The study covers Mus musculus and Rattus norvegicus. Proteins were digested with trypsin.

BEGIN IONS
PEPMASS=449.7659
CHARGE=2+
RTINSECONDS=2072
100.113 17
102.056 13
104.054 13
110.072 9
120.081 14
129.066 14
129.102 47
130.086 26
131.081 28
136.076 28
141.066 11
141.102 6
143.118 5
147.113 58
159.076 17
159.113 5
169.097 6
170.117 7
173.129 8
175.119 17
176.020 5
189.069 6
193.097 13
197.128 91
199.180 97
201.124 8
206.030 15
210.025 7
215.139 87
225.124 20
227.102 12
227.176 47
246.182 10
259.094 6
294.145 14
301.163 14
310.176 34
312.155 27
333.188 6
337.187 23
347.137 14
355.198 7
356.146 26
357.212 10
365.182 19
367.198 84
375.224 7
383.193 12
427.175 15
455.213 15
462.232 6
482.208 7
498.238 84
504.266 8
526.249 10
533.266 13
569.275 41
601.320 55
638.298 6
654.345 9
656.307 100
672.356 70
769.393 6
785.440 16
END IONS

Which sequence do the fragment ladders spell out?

The 2+ precursor ion, m/z 449.7659, has neutral mass 897.517 Da.

y series, C-terminal end first, starting from the mass of water plus a proton (19.018):
y1 147.113: +128.095 = K
y2 246.182: +99.069 = V
y3 375.224: +129.042 = E
y4 504.266: +129.042 = E
y5 601.320: +97.054 = P
y6 672.356: +71.036 = A
y7 785.440: +113.084 = L/I
Last y ion to MH+: 113.08 = L/I

With a calculated mass of 897.517 Da, LLAPEEVK is the matched peptide. The masses do not tell L from I, so that choice is not read from the ladders.

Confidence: 99%
Explained peaks: y1 +K 147.113 | y2 +V 246.182 | y3 +E 375.224 | y4 +E 504.266 | y5 +P 601.320 | y5++ 301.163 | y6 +A 672.356 | y7 +L 785.440 | b2 +LL 227.176 | y1-H2O 129.102 | y1-NH3 130.086 | y3-H2O 357.212 | y6-H2O 654.345 | a2 199.180 | internal-PEE 356.146 | internal-PEEV 455.213 | immonium E 102.056
Looks chimeric with: ELSAMGYK, 2+, precursor 449.72. Ions: y2 310.176 | y3 367.198 | y4 498.238 | y5 569.275 | y6 656.307 | y7 769.393